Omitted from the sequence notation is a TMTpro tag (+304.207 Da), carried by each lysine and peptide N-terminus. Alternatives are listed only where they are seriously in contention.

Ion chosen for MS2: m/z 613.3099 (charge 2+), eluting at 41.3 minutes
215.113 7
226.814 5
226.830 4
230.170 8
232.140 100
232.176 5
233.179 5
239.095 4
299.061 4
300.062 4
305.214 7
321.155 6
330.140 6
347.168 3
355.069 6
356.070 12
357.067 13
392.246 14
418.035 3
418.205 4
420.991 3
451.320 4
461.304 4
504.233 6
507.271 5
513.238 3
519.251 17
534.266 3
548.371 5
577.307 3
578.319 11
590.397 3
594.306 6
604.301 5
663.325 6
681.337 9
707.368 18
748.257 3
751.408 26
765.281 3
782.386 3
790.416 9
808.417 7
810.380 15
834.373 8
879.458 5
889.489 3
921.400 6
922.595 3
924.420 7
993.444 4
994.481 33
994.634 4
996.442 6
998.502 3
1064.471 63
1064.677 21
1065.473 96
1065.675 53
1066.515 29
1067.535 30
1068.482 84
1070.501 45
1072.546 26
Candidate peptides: {"SWETADGR": "confident"}
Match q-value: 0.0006
Protein match: Thymidylate synthase (thyA, Q6MID2)
Location: 100-107
Observed mass: 1224.605 Da
Ion assignments: {"y(2)-17": 215.113, "y(2)": 232.140, "cleaved tag": 305.214, "y(3)-17": 330.140, "y(3)": 347.168, "b(1)": 392.246, "y(4)": 418.205, "y(5)": 519.251, "b(2)": 578.319, "precursor-18^2": 604.301, "b(3)": 707.368, "b(4)": 808.417, "y(7)": 834.373, "b(5)": 879.458, "b(6)": 994.481}

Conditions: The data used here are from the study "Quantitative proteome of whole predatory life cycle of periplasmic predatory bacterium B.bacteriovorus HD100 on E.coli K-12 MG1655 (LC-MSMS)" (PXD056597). This sample is of Bdellovibrio bacteriovorus HD100 origin. Sample details: strain: HD100 and K-12 MG1655; material: cell pellet; genotype: wild type; medium: Ca/HEPES buffer. Peptides were generated by digestion with trypsin. Spectra were acquired on Orbitrap Fusion Lumos.